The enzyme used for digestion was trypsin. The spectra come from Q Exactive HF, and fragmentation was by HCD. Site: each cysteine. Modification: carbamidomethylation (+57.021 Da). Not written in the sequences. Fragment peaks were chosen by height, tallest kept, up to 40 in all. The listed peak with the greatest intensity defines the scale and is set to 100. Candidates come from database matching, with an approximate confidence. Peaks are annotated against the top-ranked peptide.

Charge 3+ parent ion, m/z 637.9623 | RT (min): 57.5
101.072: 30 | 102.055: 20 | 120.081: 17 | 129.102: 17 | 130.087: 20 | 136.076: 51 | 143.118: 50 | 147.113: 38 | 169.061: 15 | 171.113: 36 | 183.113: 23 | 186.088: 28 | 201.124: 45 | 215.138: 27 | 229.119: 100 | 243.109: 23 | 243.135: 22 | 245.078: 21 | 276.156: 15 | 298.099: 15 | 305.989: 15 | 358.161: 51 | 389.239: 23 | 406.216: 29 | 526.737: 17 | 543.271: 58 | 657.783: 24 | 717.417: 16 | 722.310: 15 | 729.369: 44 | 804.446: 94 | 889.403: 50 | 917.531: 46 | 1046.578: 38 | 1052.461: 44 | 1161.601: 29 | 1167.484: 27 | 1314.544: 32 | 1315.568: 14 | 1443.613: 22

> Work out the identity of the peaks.
  101.072 immonium Q
  102.055 immonium E
  120.081 immonium F
  129.102 y1-H2O
  130.087 y1-NH3
  136.076 immonium Y
  143.118 a2
  147.113 y1
  171.113 b2
  186.088 internal-GQ
  215.138 internal-IE-CO
  243.109 internal-GQG
  243.135 internal-IE
  298.099 internal-HC
  406.216 y3
  526.737 y8²⁺
  543.271 y4
  657.783 y10²⁺
  722.310 y11²⁺
  729.369 y6
  889.403 y7
  1052.461 y8
  1167.484 y9
  1314.544 y10
  1443.613 y11

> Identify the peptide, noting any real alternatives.
  IGQGIEFDYCSVHCVK (prob. 0.99)
Probable co-eluting peptide: LDELSNTLIEK, 2+, precursor 637.85. Ions: b2 229.119, y2 276.156, b3 358.161, y3 389.239, y6 717.417, y7 804.446, y8 917.531, y9 1046.578, y10 1161.601